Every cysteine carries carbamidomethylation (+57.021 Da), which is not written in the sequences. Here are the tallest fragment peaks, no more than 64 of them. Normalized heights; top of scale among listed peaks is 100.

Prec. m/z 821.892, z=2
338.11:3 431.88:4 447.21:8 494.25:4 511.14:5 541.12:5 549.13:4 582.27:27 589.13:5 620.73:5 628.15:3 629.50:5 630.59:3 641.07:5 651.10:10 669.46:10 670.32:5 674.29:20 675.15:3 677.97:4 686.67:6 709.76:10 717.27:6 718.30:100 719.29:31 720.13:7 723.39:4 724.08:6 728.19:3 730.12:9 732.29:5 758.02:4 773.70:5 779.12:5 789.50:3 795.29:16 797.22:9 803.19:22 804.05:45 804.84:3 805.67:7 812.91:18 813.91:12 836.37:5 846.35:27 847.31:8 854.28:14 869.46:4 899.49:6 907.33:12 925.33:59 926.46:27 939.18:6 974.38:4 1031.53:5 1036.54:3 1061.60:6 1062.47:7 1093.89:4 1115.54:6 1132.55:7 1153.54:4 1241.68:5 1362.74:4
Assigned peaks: {"447.21": "y4", "718.30": "y7 +PSS", "789.50": "y8 +A", "846.35": "y9 +G", "974.38": "y10 +Q", "1061.60": "y11 +S", "1132.55": "y12 +A", "674.29": "y14++ +SQ", "709.76": "y15++ +A", "511.14": "b5", "582.27": "b6 +A", "669.46": "b7 +S", "797.22": "b8 +Q", "854.28": "b9 +G", "925.33": "b10 +A", "1115.54": "y12-NH3", "494.25": "b5-NH3", "651.10": "b7-H2O", "836.37": "b9-H2O", "907.33": "b10-H2O", "812.91": "p-H2O++", "670.32": "b7 iso1", "719.29": "y7 iso1", "847.31": "y9 iso1", "926.46": "b10 iso1"}
Putative IDs:
* (-17.03)-QIASQASQGAPSSSNAR (almost certain)
Mods: cyclisation to pyroglutamate on the N-terminus | Molecular formula: C65H107N23O27 | Monoisotopic mass: 1641.7707 Da | Share of listed intensity explained: 63% | Cleavages seen: 9 of 16 | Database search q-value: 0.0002

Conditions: Only two runs are present: one labelled as a control and one labelled 'PDSSalt', probably a salt treatment or a different sample type. The protein sample was treated with trypsin for digestion. Fragmentation used: CID. Expect fragment mass errors of up to 0.5 m/z.